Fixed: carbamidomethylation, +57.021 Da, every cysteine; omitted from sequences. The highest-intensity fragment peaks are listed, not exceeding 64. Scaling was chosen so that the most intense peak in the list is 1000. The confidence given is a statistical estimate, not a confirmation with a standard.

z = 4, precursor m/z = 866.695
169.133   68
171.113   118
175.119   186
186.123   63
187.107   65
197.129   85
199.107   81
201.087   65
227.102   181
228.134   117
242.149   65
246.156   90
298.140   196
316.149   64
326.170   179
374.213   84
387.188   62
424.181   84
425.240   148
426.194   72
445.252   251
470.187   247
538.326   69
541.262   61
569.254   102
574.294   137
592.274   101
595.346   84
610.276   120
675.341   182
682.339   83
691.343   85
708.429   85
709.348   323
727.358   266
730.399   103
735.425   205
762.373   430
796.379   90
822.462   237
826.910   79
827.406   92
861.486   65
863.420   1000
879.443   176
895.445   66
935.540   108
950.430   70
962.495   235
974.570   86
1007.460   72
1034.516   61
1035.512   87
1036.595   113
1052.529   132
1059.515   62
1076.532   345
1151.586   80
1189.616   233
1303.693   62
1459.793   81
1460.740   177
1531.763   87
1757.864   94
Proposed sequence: VSEAGPSVPVEVLGLNGTPEAGDVLNVTSTEAQAR - very high, 99%
Bonds covered: 21 of 34 | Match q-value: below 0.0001 | Source protein: Translation initiation factor IF-2 (infB, Q5LWL4) | Location: 561-595 | Neutral mass: 3462.751 Da | Order not shown by the fragments: V1-S2, G5-P6, S7-V8, P9-E11, L13-T18, P19-E20, G22-V24
Peak identities:
internal VP-CO	169.133
y1	175.119
b2	187.107
internal VP	197.129
internal TP	199.107
internal EA	201.087
internal PE	227.102
internal LN	228.134
y2	246.156
b3-H2O	298.140
b3	316.149
internal PVE	326.170
y3	374.213
b4	387.188
internal VPVE	425.240
b5-H2O	426.194
y4	445.252
internal PEAGD	470.187
internal PVEVL	538.326
b6	541.262
internal PEAGDV	569.254
y5	574.294
internal PVEVLG	595.346
b7-H2O	610.276
y6	675.341
b8-H2O	709.348
b8	727.358
y7	762.373
y8	863.420
y17++	879.443
y9	962.495
b11-H2O	1034.516
b11	1052.529
y10-NH3	1059.515
y10	1076.532
b12	1151.586
y11	1189.616
b14-H2O	1303.693
y14	1460.740
y15	1531.763
y17	1757.864
Likely co-fragmented peptide: AVALGAQHILLGDAEIVAAGGQENMTLSPHAAALR, charge 4, m/z 867.21; its peaks: b2 171.113, b3 242.149, y7 735.425, y8 822.462, y9 935.540, b10 974.570, y10 1036.595, b15 1459.793

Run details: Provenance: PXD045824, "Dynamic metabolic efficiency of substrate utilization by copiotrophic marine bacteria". The study covers Alteromonas macleodii and Ruegeria pomeroyi DSS-3. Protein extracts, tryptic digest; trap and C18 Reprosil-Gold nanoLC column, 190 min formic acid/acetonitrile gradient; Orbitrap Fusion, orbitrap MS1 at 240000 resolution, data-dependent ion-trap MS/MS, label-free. Conditions of this sample: strain: DSS-3; material: cells; medium: acetate. The peptides result from digestion with trypsin. The peptides were measured on Orbitrap Fusion.